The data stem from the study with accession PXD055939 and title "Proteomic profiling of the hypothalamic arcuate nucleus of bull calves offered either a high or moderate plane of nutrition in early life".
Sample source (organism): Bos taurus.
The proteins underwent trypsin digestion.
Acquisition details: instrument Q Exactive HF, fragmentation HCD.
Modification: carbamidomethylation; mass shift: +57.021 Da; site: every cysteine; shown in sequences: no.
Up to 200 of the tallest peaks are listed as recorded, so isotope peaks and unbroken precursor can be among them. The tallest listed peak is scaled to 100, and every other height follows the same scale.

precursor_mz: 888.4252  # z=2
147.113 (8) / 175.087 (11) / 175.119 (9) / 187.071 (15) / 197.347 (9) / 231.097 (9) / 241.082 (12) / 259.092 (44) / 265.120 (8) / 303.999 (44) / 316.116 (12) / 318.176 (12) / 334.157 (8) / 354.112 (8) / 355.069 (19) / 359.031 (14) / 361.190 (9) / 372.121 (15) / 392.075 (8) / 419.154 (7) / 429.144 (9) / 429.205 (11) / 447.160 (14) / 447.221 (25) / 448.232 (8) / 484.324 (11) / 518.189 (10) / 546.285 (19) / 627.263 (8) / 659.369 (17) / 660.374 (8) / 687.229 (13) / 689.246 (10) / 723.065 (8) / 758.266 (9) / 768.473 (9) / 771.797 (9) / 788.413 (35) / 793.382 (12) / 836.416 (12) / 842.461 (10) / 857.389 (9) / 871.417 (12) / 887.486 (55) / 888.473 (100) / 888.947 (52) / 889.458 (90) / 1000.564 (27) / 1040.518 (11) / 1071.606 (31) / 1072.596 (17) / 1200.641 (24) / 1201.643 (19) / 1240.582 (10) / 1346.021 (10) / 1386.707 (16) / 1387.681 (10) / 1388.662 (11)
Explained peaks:
- y1, 147.113
- int. GE, 187.071
- a2, 231.097
- b2-H2O, 241.082
- b2, 259.092
- int. GEE, 316.116
- y3, 318.176
- b3-H2O, 372.121
- b4-H2O, 429.144
- y4-H2O, 429.205
- b4, 447.160
- y4, 447.221
- y5, 546.285
- y6, 659.369
- y6 isotope, 660.374
- b6-H2O, 687.229
- b7-H2O, 758.266
- y7, 788.413
- y9, 1000.564
- y10, 1071.606
- y11, 1200.641
- y11 isotope, 1201.643
- y13, 1386.707
Candidate: EEMGEEAIVELVENGK, 99%
Modifications: none; Monoisotopic mass: 1774.8295 Da; Intensity explained: 38%; Bond coverage: 12 of 15; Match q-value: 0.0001; Organism: Bos taurus; Neutral mass: 1774.836 Da; Order not shown by the fragments: I8-V9, N14-G15